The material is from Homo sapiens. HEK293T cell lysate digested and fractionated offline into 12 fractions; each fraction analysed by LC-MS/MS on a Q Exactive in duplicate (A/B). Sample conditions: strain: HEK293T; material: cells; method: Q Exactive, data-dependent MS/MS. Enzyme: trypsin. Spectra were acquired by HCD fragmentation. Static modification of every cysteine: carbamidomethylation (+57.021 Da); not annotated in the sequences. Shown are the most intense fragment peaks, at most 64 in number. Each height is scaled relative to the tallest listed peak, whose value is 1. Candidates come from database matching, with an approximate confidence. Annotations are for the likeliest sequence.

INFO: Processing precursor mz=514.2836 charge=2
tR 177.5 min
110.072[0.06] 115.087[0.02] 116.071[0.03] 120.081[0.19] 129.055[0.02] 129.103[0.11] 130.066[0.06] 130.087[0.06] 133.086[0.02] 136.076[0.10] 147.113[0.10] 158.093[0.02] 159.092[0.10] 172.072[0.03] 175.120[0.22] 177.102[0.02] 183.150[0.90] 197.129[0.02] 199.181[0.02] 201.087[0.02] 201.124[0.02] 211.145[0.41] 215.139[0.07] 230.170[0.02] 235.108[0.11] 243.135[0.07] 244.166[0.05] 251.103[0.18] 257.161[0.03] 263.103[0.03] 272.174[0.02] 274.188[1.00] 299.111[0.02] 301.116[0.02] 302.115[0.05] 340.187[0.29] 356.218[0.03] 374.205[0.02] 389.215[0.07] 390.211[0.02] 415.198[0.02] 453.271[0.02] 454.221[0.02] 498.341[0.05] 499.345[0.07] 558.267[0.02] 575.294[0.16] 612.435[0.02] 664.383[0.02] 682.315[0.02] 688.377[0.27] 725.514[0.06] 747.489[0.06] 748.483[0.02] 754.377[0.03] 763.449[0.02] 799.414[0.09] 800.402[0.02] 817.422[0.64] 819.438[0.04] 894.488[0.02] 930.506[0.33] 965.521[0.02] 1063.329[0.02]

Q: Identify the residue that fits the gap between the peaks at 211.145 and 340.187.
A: Delta = 129.042; match: glutamate (E) (residue mass 129.043).

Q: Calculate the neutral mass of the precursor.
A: 1026.553 Da, where the mass equals 2 times (m/z − 1.00728).

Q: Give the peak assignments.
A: 175.120 -> y1; 274.188 -> y2; 389.215 -> y3; 575.294 -> y4; 688.377 -> y5; 817.422 -> y6; 930.506 -> y7; 211.145 -> b2; 340.187 -> b3; 453.271 -> b4; 754.377 -> b6; 158.093 -> y1-NH3; 257.161 -> y2-NH3; 558.267 -> y4-NH3; 799.414 -> y6-H2O; 800.402 -> y6-NH3; 183.150 -> a2; 215.139 -> internal-LE-CO; 243.135 -> internal-LE; 302.115 -> internal-WD; 356.218 -> internal-LEL; 415.198 -> internal-LWD; 159.092 -> imm W

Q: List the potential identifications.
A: PLELWDVR
Reliability: very strong
Runners-up: none close

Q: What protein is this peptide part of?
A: WD repeat-containing protein 11 (WDR11, Q9BZH6), residues 591 to 598.

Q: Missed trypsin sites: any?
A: Zero missed sites.